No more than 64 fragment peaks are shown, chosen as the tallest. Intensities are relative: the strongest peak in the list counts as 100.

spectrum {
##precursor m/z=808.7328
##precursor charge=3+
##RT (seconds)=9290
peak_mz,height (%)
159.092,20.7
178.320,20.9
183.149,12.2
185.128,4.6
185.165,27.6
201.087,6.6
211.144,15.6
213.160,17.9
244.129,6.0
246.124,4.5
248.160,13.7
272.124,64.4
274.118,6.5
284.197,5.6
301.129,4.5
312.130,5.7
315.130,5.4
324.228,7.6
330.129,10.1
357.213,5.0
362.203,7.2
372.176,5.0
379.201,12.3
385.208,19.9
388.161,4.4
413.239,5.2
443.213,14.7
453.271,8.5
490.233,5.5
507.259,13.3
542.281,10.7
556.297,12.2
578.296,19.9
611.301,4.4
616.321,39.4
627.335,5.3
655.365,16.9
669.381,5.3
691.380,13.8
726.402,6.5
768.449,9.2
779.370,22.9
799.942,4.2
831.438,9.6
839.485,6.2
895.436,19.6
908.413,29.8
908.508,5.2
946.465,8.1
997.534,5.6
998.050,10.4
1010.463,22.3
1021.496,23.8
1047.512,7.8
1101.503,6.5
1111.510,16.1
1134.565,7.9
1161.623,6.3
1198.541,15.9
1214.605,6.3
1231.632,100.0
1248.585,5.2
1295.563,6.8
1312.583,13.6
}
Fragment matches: 159.092 -> imm(W), 185.165 -> a2, 213.160 -> b2, 248.160 -> y2, 284.197 -> b3, 330.129 -> internal AEE, 372.176 -> internal EEI, 379.201 -> y3, 388.161 -> internal SWN, 413.239 -> b4, 443.213 -> internal LAEE, 490.233 -> y4-NH3, 507.259 -> y4, 542.281 -> b5, 578.296 -> y5, 655.365 -> b6, 691.380 -> y6, 768.449 -> b7, 831.438 -> y8-CH4SO, 839.485 -> b8, 895.436 -> y8, 908.508 -> b9-H2O, 946.465 -> y9-CH4SO, 1010.463 -> y9, 1047.512 -> y10-CH4SO, 1111.510 -> y10, 1198.541 -> y11, 1248.585 -> y12-CH4SO, 1295.563 -> y12-NH3, 1312.583 -> y12
Peptide: VLAEEILASWNSTDGM[Oxidation]LAQMTK, probability 0.99
PTMs: oxidation on M16
Monoisotopic mass: 2423.1712 Da
Matched intensity: 42%
Neutral mass: 2423.177 Da
Stretches of unproven order: V1-L2, S9-W10, G15-M16, T21-K22

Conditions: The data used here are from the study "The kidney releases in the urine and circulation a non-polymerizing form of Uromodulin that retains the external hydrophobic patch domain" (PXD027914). Proteins were digested with trypsin. Note that fragmentation was by HCD.